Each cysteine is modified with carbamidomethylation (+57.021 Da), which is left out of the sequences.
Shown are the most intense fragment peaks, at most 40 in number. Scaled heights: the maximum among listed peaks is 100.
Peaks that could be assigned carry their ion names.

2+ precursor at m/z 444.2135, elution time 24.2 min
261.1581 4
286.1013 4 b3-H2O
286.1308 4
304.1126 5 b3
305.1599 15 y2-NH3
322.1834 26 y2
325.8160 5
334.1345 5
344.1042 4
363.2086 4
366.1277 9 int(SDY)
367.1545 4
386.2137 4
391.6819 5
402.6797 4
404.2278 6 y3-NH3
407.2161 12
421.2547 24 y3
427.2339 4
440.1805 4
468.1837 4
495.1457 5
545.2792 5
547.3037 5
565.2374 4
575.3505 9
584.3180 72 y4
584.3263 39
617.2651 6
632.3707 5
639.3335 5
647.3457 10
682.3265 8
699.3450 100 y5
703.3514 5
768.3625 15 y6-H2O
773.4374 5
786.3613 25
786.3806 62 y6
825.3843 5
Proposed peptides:
1. TSDYVFR (0.99)
Mods: none; Theoretical neutral mass: 886.4185 Da; Precursor error: -6.8 ppm; Explained intensity: 62%; Backbone bonds with an ion: 5 of 6; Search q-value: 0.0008; From protein: Porin (CCNA_02741, A0A0H3CBE4); Species: Caulobacter vibrioides; Peptide ends: one end was not made by the enzyme; Order taken from the database: F6-R7

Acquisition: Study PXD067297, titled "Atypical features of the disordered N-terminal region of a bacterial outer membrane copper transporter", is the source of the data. The sample material stems from Caulobacter vibrioides NA1000. Conditions of this sample: strain: NA1000; medium: PYE. Proteolytic enzyme: trypsin. Instrument = timsTOF Pro.